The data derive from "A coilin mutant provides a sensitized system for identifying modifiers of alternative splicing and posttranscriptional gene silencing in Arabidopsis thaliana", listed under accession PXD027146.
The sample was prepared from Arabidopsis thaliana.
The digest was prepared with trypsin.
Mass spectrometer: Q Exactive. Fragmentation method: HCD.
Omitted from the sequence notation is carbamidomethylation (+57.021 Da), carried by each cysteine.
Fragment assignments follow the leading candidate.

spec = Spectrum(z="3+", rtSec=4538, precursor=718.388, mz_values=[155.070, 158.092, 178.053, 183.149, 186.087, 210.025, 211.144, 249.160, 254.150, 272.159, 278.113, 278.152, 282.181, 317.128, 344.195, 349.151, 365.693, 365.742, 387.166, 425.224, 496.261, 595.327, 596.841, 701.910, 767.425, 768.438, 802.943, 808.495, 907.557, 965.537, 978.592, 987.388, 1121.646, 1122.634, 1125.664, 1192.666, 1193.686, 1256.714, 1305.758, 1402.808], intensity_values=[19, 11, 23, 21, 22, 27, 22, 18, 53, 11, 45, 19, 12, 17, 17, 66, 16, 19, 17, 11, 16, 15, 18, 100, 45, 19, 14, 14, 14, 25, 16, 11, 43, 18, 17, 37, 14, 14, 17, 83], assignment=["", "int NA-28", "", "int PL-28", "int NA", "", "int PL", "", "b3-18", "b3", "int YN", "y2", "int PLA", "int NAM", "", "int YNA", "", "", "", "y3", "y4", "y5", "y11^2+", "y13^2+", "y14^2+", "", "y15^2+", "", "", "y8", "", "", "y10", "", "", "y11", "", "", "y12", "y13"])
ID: ASIYNAMPLAGVEKLVAFMK
Match confidence: 0.99
Molecular formula: C99H161N23O26S2 | Theoretical neutral mass: 2152.1425 Da | Intensity explained: 71% | Bond coverage: 12 of 19 | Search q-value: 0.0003 | Stretches of unproven order: A1-I3, Y4-N5, G11-V12, E13-L15, M19-K20